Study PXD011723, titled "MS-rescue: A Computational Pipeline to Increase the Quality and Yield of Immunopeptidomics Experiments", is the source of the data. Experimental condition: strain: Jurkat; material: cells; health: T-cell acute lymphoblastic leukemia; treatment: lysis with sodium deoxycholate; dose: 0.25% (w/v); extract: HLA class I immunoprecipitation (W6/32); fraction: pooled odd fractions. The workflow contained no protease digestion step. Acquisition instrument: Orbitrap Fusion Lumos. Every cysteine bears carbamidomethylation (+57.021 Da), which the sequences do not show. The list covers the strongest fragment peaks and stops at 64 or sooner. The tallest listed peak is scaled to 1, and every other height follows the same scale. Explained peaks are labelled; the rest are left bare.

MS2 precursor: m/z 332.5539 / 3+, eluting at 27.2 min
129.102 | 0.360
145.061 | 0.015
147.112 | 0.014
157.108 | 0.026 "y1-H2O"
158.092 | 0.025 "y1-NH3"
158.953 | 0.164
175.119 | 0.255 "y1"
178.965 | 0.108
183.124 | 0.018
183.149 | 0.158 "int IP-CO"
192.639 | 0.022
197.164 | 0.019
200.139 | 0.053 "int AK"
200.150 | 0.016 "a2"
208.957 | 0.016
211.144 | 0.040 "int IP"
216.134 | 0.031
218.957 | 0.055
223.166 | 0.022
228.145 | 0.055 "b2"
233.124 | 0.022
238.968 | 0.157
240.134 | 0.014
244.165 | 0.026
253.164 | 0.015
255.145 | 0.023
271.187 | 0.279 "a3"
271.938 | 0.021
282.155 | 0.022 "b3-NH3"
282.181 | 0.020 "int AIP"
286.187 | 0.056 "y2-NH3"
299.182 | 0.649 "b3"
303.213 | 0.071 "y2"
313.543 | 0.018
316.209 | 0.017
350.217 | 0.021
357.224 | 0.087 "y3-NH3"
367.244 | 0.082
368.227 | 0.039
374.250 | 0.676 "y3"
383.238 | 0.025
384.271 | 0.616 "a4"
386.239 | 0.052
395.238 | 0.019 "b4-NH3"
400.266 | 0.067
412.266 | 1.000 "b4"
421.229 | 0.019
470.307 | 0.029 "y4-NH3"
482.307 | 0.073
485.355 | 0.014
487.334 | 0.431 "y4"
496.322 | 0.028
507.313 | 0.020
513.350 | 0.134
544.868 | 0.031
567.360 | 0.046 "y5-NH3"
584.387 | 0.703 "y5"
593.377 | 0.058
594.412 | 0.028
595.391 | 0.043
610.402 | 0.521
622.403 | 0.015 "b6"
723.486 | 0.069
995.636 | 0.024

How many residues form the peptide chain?
Residues: 9.

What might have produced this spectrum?
RAAIPIAKR
Confidence: 99%

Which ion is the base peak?
The peak at m/z 412.266 is b4: the first 4 residues (RAAI), charge 1+.

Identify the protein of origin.
Kelch-like protein 24 (KLHL24, Q6TFL4), residues 485 to 493.